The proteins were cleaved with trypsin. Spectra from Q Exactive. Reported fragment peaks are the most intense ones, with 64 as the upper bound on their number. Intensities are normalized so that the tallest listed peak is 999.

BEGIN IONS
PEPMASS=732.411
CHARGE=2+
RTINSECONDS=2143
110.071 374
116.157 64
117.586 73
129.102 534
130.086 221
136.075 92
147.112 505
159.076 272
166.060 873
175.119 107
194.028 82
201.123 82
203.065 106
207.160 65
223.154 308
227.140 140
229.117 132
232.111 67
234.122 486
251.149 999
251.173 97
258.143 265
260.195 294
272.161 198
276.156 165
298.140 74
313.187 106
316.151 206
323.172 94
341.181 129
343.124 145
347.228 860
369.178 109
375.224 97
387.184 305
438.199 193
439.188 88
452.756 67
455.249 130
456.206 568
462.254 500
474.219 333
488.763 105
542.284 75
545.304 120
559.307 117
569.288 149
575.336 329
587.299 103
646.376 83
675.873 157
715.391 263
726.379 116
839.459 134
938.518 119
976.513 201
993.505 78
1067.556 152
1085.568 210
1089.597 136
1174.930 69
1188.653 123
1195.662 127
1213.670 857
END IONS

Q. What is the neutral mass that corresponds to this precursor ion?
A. Subtract 1.00728 from the m/z and multiply the result by 2: 1462.807 Da.

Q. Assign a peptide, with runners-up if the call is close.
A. IHPTRIEEIVEK
Conf.: 99%

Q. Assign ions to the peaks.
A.
b2 251.149
y10 1213.670
y1-18 129.102
y1 147.112
imm H 110.071
a2 223.154
y2-18 258.143
y1-17 130.086
b8 976.513
y2 276.156
y11^2+ 675.873
b9 1089.597
y10-18 1195.662
b10 1188.653
b9^2+ 545.304
int. PTRIEE 726.379
b8^2+ 488.763
y3 375.224

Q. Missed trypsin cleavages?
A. The sequence shows 1: after R5.

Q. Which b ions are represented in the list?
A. b2, b8, b9 and b10.

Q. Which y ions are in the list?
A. y1, y2, y3, y10 and y11.

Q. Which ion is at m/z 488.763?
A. At m/z 488.763 the ion is b8^2+, which denotes the first 8 residues (IHPTRIEE), charge 2+.